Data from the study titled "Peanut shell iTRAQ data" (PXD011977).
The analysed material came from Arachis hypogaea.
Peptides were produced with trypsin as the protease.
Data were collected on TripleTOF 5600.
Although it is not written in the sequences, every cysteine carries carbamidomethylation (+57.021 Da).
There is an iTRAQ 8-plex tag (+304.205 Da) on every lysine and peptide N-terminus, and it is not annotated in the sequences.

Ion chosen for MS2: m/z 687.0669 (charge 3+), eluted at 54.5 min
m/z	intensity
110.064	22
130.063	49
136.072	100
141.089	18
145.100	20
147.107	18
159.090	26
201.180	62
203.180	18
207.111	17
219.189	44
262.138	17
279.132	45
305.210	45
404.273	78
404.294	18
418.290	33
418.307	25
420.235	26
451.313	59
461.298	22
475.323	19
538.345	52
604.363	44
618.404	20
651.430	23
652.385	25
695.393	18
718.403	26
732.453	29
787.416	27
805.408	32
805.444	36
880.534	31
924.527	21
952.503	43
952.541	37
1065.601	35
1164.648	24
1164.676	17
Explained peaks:
y1: 451.313
y2: 538.345
b3: 604.363
b6: 952.503
b5: 805.444
b7: 1065.601
b5-H2O: 787.416
b4: 718.403
b8: 1164.648
y3: 651.430
b2: 475.323
Possible identities:
* VAENSFIVIMLSK, probability 0.99
Modifications: only the fixed ones; Molecular formula: C80[13C]14H159N21[15N]2O25S; Calculated mass: 2058.2009 Da; Precursor error: -10.7 ppm; Bonds covered: 10 of 12; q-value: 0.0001; Precursor neutral mass: 2058.179 Da; Order not shown by the fragments: V1-A2, I9-M10